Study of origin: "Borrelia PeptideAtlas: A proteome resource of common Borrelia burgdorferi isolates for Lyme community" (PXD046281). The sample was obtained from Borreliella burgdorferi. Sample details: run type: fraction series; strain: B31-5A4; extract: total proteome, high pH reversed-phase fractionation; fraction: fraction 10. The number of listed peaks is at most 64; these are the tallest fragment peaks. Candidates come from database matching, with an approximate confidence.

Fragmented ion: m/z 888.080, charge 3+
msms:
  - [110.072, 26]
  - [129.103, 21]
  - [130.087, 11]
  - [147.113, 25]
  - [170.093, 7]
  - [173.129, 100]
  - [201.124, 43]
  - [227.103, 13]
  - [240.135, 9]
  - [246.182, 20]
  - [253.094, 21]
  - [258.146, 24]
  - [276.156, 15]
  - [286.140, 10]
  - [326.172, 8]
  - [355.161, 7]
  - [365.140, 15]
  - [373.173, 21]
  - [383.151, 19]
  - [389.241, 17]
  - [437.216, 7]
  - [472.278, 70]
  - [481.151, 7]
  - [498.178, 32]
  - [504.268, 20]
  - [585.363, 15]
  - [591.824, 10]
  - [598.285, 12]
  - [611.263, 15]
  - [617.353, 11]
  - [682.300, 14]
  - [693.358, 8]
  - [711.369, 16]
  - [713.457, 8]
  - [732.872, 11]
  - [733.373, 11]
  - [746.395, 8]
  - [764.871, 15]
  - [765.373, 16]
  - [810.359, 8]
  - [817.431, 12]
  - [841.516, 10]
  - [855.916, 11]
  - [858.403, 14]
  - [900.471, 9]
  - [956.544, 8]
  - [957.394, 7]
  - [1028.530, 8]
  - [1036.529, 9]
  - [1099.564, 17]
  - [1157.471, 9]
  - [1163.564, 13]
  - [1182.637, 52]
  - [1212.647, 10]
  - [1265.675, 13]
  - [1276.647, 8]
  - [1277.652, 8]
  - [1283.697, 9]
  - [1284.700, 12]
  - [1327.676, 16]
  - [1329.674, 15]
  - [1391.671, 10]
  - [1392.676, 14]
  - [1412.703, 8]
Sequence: SLGDLNNDEN(+0.98)LM(+15.99)M(+15.99)PEDQKLPEVK (confidence 35%); else SLGDLNN(+0.98)DENLM(+15.99)M(+15.99)PEDQKLPEVK (confidence 35%); else SLGDLN(+0.98)NDENLM(+15.99)M(+15.99)PEDQKLPEVK (confidence 30%)
The site of the modification is ambiguous.
Fragment assignments (best match):
* 173.129 = a(2)
* 472.278 = y(4)
* 1182.637 = y(10)
* 201.124 = b(2)
* 147.113 = y(1)
* 258.146 = b(3)
* 373.173 = b(4)
* 129.103 = y(1)-H2O
* 246.182 = y(2)
* 711.369 = int. PEDQKL
* 585.363 = y(5)
* 1329.674 = y(11)
* 227.103 = int. PE
* 1265.675 = y(11)-CH4SO
* 598.285 = int. PEDQK
* 130.087 = y(1)-NH3
* 841.516 = y(7)
* 591.824 = y(10)^2+
* 286.140 = int. LGD
* 240.135 = b(3)-H2O
* 326.172 = int. PEV
* 1412.703 = y(12)-CH4SO
* 956.544 = y(8)
* 713.457 = y(6)
* 355.161 = b(4)-H2O